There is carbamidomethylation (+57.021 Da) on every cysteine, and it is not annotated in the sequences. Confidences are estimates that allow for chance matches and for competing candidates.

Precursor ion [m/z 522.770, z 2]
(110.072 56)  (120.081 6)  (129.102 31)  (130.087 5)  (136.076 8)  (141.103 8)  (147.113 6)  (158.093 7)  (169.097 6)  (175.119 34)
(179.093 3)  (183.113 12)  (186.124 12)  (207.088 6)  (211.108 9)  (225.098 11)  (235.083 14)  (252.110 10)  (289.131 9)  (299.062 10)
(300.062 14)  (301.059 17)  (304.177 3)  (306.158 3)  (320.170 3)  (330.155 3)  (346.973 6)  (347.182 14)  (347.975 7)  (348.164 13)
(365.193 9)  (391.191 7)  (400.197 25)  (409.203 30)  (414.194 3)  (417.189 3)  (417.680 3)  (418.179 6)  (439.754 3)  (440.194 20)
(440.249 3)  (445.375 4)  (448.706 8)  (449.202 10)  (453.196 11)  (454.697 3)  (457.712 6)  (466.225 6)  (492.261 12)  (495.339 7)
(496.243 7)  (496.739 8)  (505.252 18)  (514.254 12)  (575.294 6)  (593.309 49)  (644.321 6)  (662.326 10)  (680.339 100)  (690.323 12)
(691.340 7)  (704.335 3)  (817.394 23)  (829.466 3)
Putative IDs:
1. LNHSTSVMR	0.90
Intensity explained: 58% | Bonds covered: 7 of 8 | Protein: Leucine-rich repeat and calponin homology domain-containing protein 2 (LRCH2, Q5VUJ6) | Protein positions: 490-498 | Protein's organism: Homo sapiens | Neutral mass: 1043.525 Da
Identified fragments:
(110.072 56)(H immonium)  (120.081 6)(?)  (129.102 31)(?)  (130.087 5)(?)  (136.076 8)(?)  (141.103 8)(?)  (147.113 6)(?)  (158.093 7)(y1-NH3)  (169.097 6)(?)  (175.119 34)(y1)
(179.093 3)(?)  (183.113 12)(?)  (186.124 12)(?)  (207.088 6)(internal HS-H2O)  (211.108 9)(b2-NH3)  (225.098 11)(internal HS)  (235.083 14)(?)  (252.110 10)(internal NH)  (289.131 9)(y2-NH3)  (299.062 10)(?)
(300.062 14)(?)  (301.059 17)(?)  (304.177 3)(?)  (306.158 3)(y2)  (320.170 3)(?)  (330.155 3)(?)  (346.973 6)(?)  (347.182 14)(b3-H2O)  (347.975 7)(?)  (348.164 13)(b3-NH3)
(365.193 9)(b3)  (391.191 7)(?)  (400.197 25)(y7-H2O 2+)  (409.203 30)(y7 2+)  (414.194 3)(?)  (417.189 3)(?)  (417.680 3)(?)  (418.179 6)(?)  (439.754 3)(?)  (440.194 20)(?)
(440.249 3)(?)  (445.375 4)(?)  (448.706 8)(?)  (449.202 10)(?)  (453.196 11)(?)  (454.697 3)(?)  (457.712 6)(y8-NH3 2+)  (466.225 6)(y8 2+)  (492.261 12)(y4)  (495.339 7)(?)
(496.243 7)(?)  (496.739 8)(?)  (505.252 18)(?)  (514.254 12)(p-NH3 2+)  (575.294 6)(y5-H2O)  (593.309 49)(y5)  (644.321 6)(?)  (662.326 10)(y6-H2O)  (680.339 100)(y6)  (690.323 12)(?)
(691.340 7)(?)  (704.335 3)(?)  (817.394 23)(y7)  (829.466 3)(?)

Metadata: The sample was taken from Homo sapiens. Spectra were acquired by HCD fragmentation.